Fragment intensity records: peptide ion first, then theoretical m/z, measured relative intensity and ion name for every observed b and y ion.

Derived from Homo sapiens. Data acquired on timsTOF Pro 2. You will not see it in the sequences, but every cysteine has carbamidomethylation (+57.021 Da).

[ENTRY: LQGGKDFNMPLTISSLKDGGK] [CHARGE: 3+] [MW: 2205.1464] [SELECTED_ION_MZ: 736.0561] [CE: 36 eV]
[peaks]
[242.150,67] = b2;[261.156,54] = y3
[356.193,34] = b4;[376.183,23] = y4
[396.217,100] = y8++;[430.717,76] = b8++
[496.237,86] = b9++;[503.282,72] = y10++
[504.278,62] = y5;[544.763,88] = b10++
[559.824,43] = y11++;[601.305,12] = b11++
[608.351,64] = y12++;[617.362,35] = y6
[651.829,28] = b12++;[673.871,48] = y13++
[704.394,12] = y7;[791.426,60] = y8
[860.426,61] = b8;[904.510,69] = y9
[983.009,36] = y19++;[991.467,27] = b9
[1005.557,11] = y10;[1118.642,14] = y11
[1201.603,39] = b11;[1215.694,44] = y12
[1302.651,36] = b12

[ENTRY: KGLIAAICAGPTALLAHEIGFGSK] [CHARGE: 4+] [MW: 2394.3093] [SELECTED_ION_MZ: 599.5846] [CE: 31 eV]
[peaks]
[291.166,6] = y3;[412.292,27] = b4
[437.725,32] = y8++;[438.235,43] = y4
[473.243,29] = y9++;[483.329,39] = b5
[495.256,7] = y5;[554.366,100] = b6
[586.327,34] = y11++;[608.340,28] = y6
[621.846,30] = y12++;[667.450,29] = b7
[669.384,12] = b14++;[672.370,13] = y13++
[720.896,18] = y14++;[737.383,31] = y7
[749.407,41] = y15++;[827.481,7] = b8
[874.442,33] = y8;[898.518,19] = b9
[945.479,15] = y9;[1058.563,18] = y10
[1171.647,11] = y11;[1242.684,13] = y12

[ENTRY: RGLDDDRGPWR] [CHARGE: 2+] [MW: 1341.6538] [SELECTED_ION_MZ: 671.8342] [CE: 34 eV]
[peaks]
[442.241,85] = b4;[458.251,31] = y3
[515.273,81] = y4;[557.268,100] = b5
[671.374,37] = y5;[672.295,49] = b6
[786.401,24] = y6;[828.396,12] = b7
[885.417,37] = b8;[901.427,89] = y7
[1016.454,10] = y8;[1168.549,11] = b10
[1186.560,23] = y10

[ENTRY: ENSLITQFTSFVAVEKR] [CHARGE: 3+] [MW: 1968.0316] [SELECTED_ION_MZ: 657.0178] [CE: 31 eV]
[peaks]
[331.125,25] = b3;[432.257,40] = y3
[444.209,7] = b4;[518.793,15] = y9++
[531.325,34] = y4;[557.293,6] = b5
[592.327,28] = y10++;[602.362,38] = y5
[656.356,32] = y11++;[701.430,28] = y6
[706.880,100] = y12++;[763.422,32] = y13++
[786.399,16] = b7;[819.964,47] = y14++
[848.499,30] = y7;[863.480,26] = y15++
[920.502,40] = y16++;[935.531,6] = y8
[1036.579,13] = y9;[1183.647,7] = y10
[1311.706,17] = y11;[1412.753,18] = y12

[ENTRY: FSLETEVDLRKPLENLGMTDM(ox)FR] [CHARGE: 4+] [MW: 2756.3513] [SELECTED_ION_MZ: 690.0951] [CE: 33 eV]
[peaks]
[469.223,41] = y3;[477.234,24] = b4
[584.250,58] = y4;[685.297,30] = y5
[720.336,55] = y12++;[816.338,12] = y6
[873.359,49] = y7;[976.490,11] = y16++
[1026.024,100] = y17++;[1034.504,35] = b9
[1090.546,12] = y18++;[1100.486,14] = y9
[1141.069,45] = y19++;[1205.591,12] = y20++